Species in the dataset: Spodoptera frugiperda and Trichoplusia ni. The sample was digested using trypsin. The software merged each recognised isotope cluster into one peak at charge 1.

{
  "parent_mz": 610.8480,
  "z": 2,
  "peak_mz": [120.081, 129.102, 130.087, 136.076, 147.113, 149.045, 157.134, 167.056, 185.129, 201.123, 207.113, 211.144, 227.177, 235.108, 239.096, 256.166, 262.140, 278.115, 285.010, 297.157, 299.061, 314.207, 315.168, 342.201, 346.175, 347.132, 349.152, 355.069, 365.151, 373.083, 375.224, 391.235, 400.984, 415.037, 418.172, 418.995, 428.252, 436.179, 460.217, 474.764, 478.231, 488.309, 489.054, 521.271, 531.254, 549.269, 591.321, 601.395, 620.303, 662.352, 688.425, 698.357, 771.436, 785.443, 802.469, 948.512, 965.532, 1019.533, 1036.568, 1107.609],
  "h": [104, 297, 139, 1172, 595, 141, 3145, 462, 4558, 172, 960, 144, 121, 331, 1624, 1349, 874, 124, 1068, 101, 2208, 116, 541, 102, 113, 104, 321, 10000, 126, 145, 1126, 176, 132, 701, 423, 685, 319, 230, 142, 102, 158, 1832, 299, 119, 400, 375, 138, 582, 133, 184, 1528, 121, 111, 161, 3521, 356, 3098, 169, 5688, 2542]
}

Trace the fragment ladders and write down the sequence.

With m/z 610.8480 and charge 2+, the precursor has a neutral mass of 1219.681 Da.

y series, C-terminal end first, starting from the mass of water plus a proton (19.018):
y1 147.113: +128.095 = K
y2 262.140: +115.027 = D
y3 375.224: +113.084 = L/I
y4 488.309: +113.085 = L/I
y5 601.395: +113.086 = L/I
y6 688.425: +87.030 = S
y7 802.469: +114.044 = N
y8 965.532: +163.063 = Y
y9 1036.568: +71.036 = A
y10 1107.609: +71.041 = A
Going from the last y ion to the whole peptide (MH+): 113.08 = L/I

b series, N-terminal residue first, counted from a proton (1.007):
b2 185.129: +184.122 = perhaps A + L/I (order unknown)
b3 256.166: +71.037 = A
b? 620.303: +364.137 = residues left unassigned

With a calculated mass of 1219.681 Da, LAAYNSIILDK is the matched peptide. Note that the steps do not separate L from I.

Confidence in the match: 0.99
Matched peaks: y9 (1036.57), b2 (185.13), y7 (802.47), a2 (157.13), y8 (965.53), y10 (1107.61), y4 (488.31), y6 (688.43), b3 (256.17), imm. Y (136.08), y3 (375.22), int(AY-CO) (207.11), y2 (262.14), y1 (147.11), y5 (601.40), int(NSI) (315.17), y8-NH3 (948.51), int(AY) (235.11), int(AYN) (349.15), int(NSII) (428.25), y1-H2O (129.10), int(SI) (201.12), y9-NH3 (1019.53), y7-NH3 (785.44), int(YNSI) (478.23), y1-NH3 (130.09), b6 (620.30), int(YN) (278.12), int(II) (227.18), int(SII) (314.21), int(ILD) (342.20), int(NSI-H2O) (297.16)